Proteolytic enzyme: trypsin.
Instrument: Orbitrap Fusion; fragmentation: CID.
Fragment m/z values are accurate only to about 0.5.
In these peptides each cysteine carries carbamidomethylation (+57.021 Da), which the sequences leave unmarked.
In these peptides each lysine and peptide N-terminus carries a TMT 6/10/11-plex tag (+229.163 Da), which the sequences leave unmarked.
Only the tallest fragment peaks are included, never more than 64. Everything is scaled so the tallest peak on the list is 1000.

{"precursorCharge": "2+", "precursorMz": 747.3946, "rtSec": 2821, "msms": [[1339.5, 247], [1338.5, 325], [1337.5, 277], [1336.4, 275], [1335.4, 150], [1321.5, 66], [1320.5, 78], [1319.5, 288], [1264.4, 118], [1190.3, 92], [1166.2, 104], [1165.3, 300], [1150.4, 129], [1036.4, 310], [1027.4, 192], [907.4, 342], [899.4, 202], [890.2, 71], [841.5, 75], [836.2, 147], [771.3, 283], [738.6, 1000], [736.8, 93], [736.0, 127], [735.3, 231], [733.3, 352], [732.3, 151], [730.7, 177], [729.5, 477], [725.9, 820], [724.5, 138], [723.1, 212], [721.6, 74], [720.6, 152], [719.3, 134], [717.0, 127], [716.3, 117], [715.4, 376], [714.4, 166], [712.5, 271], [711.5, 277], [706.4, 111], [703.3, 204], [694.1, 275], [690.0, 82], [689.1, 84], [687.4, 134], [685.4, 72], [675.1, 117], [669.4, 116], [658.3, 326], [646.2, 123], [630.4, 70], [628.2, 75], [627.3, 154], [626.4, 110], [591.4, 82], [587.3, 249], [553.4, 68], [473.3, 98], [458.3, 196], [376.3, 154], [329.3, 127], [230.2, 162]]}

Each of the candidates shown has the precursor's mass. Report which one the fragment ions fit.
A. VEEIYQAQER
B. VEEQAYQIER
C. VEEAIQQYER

The answer is C. Looking at matched b and y ions, we get 8 for A, 9 for B and 14 for C.

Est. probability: 0.99
Peak labels:
- 723.1: y5
- 836.2: y6
- 907.4: y7
- 1036.4: y8
- 1165.3: y9
- 458.3: b2
- 587.3: b3
- 658.3: b4
- 771.3: b5
- 899.4: b6
- 1027.4: b7
- 1319.5: b9
- 890.2: y7-NH3
- 630.4: a4
- 738.6: parent-H2O++
- 1166.2: y9 M+1
- 1320.5: b9 M+1